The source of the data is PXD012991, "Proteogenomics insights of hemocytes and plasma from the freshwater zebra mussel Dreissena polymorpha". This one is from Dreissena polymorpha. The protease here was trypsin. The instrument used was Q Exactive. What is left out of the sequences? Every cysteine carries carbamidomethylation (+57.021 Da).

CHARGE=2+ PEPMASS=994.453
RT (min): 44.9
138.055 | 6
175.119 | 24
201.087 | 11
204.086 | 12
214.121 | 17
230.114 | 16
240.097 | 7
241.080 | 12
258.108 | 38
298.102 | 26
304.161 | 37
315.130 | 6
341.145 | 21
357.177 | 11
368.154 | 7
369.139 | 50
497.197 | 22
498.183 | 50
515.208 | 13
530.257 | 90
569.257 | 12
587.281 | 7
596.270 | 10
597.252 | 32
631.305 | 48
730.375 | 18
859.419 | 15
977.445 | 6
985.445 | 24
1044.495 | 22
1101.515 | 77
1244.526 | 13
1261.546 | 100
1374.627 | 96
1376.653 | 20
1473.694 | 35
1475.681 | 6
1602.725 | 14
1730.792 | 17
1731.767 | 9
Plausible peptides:
  QEGAEVLCGGQEVTPEER | 0.99
PTMs: only the fixed ones; Chemical formula: C80H130N24O33S; Calculated mass: 1986.8953 Da; Intensity explained: 89%; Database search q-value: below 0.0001; Protein match: Aldehyde dehydrogenase domain-containing protein (DPMN_107742, A0A9D4QK56); Protein positions: 396-413; Protein's organism: Dreissena polymorpha; Observed mass: 1986.891 Da
Fragment annotation:
1261.55	y_11
1374.63	y_12
530.26	y_4
1101.52	y_10
498.18	b_5-NH3
369.14	b_4-NH3
631.31	y_5
258.11	b_2
304.16	y_2
1473.69	y_13
597.25	b_6-NH3
298.10	b_3-NH3
985.45	precursor-H2O 2+
175.12	y_1
1044.50	y_9
497.20	b_5-H2O
730.38	y_6
1730.79	y_16
230.11	a_2
859.42	y_7
1602.73	y_14
1244.53	y_11-NH3
515.21	b_5
241.08	b_2-NH3
201.09	internal AE
357.18	internal QEV
596.27	b_6-H2O
240.10	b_2-H2O
368.15	b_4-H2O
315.13	b_3